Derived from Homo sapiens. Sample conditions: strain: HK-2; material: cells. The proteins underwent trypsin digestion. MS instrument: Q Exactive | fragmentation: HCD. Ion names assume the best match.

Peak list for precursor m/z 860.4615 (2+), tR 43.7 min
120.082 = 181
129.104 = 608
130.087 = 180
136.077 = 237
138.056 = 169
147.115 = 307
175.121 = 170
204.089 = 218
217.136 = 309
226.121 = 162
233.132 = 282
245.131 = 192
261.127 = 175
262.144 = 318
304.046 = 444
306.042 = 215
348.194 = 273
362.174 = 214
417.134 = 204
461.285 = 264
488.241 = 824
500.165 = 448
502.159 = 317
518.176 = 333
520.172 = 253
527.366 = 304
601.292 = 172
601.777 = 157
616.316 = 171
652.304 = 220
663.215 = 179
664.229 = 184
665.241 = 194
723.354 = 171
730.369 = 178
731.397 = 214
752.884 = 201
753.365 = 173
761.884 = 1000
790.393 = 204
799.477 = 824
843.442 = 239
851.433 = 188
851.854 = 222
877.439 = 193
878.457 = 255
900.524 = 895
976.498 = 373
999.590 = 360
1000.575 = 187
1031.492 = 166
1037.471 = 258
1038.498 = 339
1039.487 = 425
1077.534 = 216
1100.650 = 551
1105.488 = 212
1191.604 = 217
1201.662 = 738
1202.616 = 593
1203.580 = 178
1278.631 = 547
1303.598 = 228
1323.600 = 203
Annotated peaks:
129.104	y1-18
130.087	y1-17
136.077	immonium Y
147.115	y1
348.194	y3
362.174	PYT internal
461.285	y4
731.397	y13^2+
799.477	y7
851.433	parent-18^2+
900.524	y8
999.590	y9
1100.650	y10
1201.662	y11
Peptide: GSNPYTTVTPQIINSK (99%)
Mods: none; Error: +14.3 ppm; Share of listed intensity explained: 30%; Protein match: Alpha-actinin-4 (ACTN4, O43707); Precursor neutral mass: 1718.908 Da